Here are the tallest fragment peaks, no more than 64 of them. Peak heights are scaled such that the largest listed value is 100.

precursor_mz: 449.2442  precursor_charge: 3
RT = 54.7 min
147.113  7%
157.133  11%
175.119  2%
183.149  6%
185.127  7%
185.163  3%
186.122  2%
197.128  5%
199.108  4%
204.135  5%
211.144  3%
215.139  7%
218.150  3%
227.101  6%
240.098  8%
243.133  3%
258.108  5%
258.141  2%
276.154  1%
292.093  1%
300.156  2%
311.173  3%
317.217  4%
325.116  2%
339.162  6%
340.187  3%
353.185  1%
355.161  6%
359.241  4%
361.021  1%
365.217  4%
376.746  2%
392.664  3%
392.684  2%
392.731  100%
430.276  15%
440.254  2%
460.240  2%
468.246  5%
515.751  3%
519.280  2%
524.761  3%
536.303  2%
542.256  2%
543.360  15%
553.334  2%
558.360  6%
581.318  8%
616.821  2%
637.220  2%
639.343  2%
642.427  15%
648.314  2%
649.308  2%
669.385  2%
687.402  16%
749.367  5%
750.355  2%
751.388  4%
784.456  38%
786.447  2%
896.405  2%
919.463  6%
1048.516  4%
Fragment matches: 147.11 -> y1, 276.15 -> y2, 519.28 -> y4, 648.31 -> y5, 749.37 -> y6, 460.24 -> y8++, 1048.52 -> y9, 524.76 -> y9++, 616.82 -> y11++, 185.13 -> b2, 258.14 -> y2-H2O, 515.75 -> y9-H2O++, 157.13 -> a2
Top candidate: LALEGLTEDKEK
How sure: 90%
Lower-ranked matches: none close
Modifications: none
Monoisotopic mass: 1344.7137 Da
Mass error: -2.1 ppm
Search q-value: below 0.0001
Order not fixed by the main ion series: G5-L6, D9-K10

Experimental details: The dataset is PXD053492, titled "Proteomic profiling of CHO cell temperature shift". Sample species: Cricetulus griseus. Protease for the digest: trypsin. Mass spectrometer: Orbitrap Eclipse. Fragmentation method: HCD.